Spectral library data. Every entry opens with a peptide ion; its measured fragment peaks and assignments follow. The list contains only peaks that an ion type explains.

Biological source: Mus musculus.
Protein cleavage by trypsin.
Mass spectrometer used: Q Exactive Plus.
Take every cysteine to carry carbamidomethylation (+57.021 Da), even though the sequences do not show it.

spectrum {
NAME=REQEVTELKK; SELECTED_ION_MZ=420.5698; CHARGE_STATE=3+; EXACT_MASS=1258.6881
101.071(19) Q immonium
102.055(32) E immonium
129.102(100) y_1-H2O
130.086(30) y_1-NH3
147.113(54) y_1
258.158(14) a_2
275.208(13) y_2
286.151(13) b_2
388.292(15) y_3
414.210(36) b_3
515.258(21) a_4
517.333(13) y_4
526.224(10) b_4-NH3
543.252(90) b_4
618.384(45) y_5
642.318(11) b_5
}
Probability: 99%

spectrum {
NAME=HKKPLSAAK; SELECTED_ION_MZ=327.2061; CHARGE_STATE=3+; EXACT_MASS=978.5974
70.066(50) P immonium
84.081(100) K-NH3 immonium
86.097(12) L/I immonium
101.108(3) K immonium
110.072(87) H immonium
129.102(67) y_1-H2O
130.087(42) y_1-NH3
131.082(8) int. SA-CO
147.113(31) y_1
159.077(12) int. SA
200.139(3) y_2-H2O
218.150(21) y_2
230.114(3) int. SAA
248.151(4) b_2-H2O
257.197(3) int. KK
266.161(17) b_2
289.184(5) y_3
302.701(4) b_5^2+
376.219(38) y_4
381.735(3) b_7^2+
394.254(4) b_3
417.253(4) b_8^2+
489.305(9) y_5
586.354(16) y_6
}
Probability: 99%

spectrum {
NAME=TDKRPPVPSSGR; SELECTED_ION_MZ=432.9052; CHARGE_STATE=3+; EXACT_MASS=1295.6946
112.087(3) R-NH3 immonium
157.097(3) int. PS-CO
167.081(15) int. PS-H2O
175.119(5) y_1
185.091(6) int. PS
189.087(9) a_2
217.082(13) b_2
252.132(12) y_5^2+
285.203(3) int. KR
319.173(8) y_3
345.176(5) b_3
406.204(24) y_4
479.308(8) int. KRPP
485.247(4) y_5-H2O
486.232(5) y_5-NH3
501.279(3) b_4
503.257(100) y_5
540.817(7) y_10^2+
598.332(5) b_5
766.457(8) a_7
794.451(9) b_7
796.428(7) y_8
}
Probability: 99%